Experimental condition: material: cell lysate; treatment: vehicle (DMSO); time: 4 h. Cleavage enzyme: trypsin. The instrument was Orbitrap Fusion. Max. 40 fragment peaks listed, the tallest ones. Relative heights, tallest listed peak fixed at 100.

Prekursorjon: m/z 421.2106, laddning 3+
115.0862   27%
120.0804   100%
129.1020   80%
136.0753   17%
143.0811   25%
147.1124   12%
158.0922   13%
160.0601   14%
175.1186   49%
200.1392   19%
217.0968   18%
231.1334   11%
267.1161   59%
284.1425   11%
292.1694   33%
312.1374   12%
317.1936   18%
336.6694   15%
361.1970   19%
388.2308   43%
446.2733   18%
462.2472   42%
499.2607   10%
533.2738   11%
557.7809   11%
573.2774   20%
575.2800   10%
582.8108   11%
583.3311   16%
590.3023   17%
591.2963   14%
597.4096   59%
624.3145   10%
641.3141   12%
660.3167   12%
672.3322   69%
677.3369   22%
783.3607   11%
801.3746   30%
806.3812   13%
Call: no confident match